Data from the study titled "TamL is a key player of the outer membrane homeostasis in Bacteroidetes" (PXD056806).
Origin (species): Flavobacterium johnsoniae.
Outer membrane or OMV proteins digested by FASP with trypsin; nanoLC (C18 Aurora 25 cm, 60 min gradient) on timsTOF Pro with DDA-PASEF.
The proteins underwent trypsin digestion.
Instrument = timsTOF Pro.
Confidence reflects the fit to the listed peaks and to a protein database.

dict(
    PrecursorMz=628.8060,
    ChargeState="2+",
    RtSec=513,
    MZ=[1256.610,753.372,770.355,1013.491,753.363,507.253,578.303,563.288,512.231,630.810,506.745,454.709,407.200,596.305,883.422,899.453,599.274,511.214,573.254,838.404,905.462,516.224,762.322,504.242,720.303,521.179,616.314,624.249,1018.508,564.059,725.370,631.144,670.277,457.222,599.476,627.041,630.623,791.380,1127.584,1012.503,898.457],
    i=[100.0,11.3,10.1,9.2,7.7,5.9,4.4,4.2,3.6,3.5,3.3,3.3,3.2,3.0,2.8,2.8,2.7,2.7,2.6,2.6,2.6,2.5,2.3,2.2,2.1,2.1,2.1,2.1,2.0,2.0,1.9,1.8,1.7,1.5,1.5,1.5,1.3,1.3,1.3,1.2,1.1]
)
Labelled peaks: 1256.610: precursor, 753.372: b6, 770.355: y6, 563.288: y9²⁺, 506.745: y8²⁺, 407.200: y3, 599.274: b5-NH3, 504.242: y4, 616.314: b5, 1012.503: y8, 898.457: y7
Peptide: MINKEHPMEK
Probability: 0.99
Share of listed intensity explained: 62%
Bond coverage: 7 of 9
Measured neutral mass: 1255.597 Da
Residues whose order the peaks leave open: M8-K10